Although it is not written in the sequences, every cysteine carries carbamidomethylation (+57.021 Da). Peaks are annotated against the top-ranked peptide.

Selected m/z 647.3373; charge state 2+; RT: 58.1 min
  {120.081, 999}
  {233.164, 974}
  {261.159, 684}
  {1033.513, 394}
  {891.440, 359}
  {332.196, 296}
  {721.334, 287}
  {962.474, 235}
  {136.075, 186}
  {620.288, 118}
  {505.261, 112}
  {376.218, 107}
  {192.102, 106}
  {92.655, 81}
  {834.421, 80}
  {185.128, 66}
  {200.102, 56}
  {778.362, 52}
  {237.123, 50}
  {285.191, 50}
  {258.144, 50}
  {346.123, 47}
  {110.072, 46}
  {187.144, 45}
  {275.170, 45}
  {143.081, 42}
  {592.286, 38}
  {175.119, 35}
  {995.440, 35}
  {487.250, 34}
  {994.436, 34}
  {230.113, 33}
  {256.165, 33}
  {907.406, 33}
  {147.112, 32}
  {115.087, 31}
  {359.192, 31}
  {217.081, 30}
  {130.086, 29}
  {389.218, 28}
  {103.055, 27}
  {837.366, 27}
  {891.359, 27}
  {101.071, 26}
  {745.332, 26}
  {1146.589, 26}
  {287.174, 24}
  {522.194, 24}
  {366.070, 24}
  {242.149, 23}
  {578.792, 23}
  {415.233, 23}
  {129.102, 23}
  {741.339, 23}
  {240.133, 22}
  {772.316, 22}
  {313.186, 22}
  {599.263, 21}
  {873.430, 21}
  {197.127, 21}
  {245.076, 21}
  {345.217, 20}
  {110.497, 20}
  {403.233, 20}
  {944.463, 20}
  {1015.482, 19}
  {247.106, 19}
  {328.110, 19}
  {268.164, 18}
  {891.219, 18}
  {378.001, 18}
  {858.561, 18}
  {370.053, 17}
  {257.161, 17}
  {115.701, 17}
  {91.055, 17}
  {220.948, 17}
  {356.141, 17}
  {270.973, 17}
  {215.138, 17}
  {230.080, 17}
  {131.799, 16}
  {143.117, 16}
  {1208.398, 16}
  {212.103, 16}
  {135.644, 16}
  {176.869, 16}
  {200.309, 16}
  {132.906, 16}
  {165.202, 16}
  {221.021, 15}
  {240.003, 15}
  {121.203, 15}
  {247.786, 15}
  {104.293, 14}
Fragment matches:
y1 +K	147.112
y2 +Q	275.170
y3 +T	376.218
y4 +E	505.261
y5 +D	620.288
y6 +T	721.334
y7 +L	834.421
y8 +G	891.440
y9 +A	962.474
y10 +A	1033.513
y11 +L	1146.589
b2 +FL	261.159
b3 +A	332.196
b4 +A	403.233
y1-H2O	129.102
y1-NH3	130.086
y2-H2O	257.161
y2-NH3	258.144
y3-NH3	359.192
y4-H2O	487.250
y8-H2O	873.430
y9-H2O	944.463
a2	233.164
int AA-CO	115.087
int AA	143.081
int LA	185.128
int LT-CO	187.144
int LT-H2O	197.127
int AAG	200.102
int TQ-H2O	212.103
int LT	215.138
int TD	217.081
int TQ	230.113
int AGL	242.149
int DE	245.076
int LAA	256.165
int LAAG	313.186
int TDE-H2O	328.110
int TDE	346.123
immonium Q	101.071
immonium F	120.081
Proposed peptide: FLAAGLTDETQK (very strong)
Mass error: -0.9 ppm
Explained intensity: 78%
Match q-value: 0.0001
Measured neutral mass: 1292.660 Da
Probably mixed in: YTIQDEGHSEWASCVR/3 at m/z 646.62, with y1 175.119, y5 592.286, y6 778.362, y7 907.406, y8 994.436

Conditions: Derived from Sparus aurata. Recorded for this sample: material: skin mucus; treatment: hypoxia. Proteins were cut into peptides with trypsin. The instrument was Q Exactive.